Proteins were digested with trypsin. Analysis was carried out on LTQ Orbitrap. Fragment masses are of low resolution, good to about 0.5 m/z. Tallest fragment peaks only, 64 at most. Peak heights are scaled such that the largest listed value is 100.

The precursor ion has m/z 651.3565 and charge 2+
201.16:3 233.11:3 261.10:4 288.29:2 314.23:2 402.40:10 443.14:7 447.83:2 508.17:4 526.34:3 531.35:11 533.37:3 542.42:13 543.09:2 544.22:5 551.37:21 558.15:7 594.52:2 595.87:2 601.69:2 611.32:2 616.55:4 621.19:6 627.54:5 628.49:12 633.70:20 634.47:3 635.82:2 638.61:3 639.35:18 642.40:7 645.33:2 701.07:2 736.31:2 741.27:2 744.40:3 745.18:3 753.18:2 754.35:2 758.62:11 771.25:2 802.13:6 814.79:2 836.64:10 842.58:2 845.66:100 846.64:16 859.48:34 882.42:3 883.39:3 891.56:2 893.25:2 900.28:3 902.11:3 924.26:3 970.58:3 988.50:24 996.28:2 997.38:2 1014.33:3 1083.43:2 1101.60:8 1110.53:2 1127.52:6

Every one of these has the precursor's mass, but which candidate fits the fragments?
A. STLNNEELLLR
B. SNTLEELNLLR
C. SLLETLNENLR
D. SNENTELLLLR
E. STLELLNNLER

SLLETLNENLR, labeled C. Ion matches (b and y): 3 for A, 5 for B, 17 for C, 5 for D and 6 for E.

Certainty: 0.99
Marked peaks: b2+ = 201.16 | y2+ = 288.29 | b3+ = 314.23 | y3+ = 402.40 | b4+ = 443.14 | b5-H2O+ = 526.34 | y4+ = 531.35 | y9-H2O++ = 542.42 | b5+ = 544.22 | y9++ = 551.37 | b6-H2O+ = 639.35 | p-H2O++ = 642.40 | y6+ = 758.62 | y7-NH3+ = 842.58 | y7+ = 859.48 | b8-H2O+ = 882.42 | y8-H2O+ = 970.58 | y8+ = 988.50 | b9+ = 1014.33 | y9+ = 1101.60 | b10-NH3+ = 1110.53 | b10+ = 1127.52